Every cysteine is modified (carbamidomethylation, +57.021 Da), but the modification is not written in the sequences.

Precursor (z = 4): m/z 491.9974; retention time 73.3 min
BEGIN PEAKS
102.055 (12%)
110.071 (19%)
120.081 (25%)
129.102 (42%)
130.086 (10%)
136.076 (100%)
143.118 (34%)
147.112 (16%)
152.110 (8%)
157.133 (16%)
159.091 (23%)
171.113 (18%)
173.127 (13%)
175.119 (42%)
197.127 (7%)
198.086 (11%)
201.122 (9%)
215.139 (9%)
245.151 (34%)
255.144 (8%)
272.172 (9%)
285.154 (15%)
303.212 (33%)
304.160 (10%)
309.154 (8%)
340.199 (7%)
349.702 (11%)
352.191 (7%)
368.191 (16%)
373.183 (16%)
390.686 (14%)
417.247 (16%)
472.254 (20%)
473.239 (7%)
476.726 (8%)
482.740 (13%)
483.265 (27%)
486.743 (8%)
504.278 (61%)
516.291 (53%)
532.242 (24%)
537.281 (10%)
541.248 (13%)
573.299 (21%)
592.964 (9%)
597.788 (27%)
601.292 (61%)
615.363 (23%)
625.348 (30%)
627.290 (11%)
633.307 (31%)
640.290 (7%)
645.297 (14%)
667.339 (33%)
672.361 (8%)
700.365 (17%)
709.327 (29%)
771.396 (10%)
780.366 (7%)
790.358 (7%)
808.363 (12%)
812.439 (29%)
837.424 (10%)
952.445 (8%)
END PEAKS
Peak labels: 601.292 -> b5, 175.119 -> y1, 633.307 -> y11++, 709.327 -> y6, 597.788 -> y10++, 120.081 -> imm F, 532.242 -> y9-H2O++, 573.299 -> a5, 472.254 -> b4, 700.365 -> b6, 373.183 -> b3, 541.248 -> y9++, 102.055 -> imm E, 537.281 -> y4, 771.396 -> b7, 837.424 -> y7, 476.726 -> y8++, 952.445 -> y8
Hits:
1. RDTVEVALEDKGDNTFR: 99%
PTMs: none | Molecular formula: C82H133N25O31 | Monoisotopic mass: 1963.9599 Da | Mass error: +0.3 ppm | Explained intensity: 30% | Backbone bonds with an ion: 11 of 16 | Taxon: Mus musculus | Observed mass: 1963.960 Da

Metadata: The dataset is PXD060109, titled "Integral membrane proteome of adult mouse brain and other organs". The sample derives from Mus musculus. The sample: genotype: wild type; material: bladder; extract: integral membrane fraction (carbonate-extracted); time: adult. The digest was prepared with trypsin.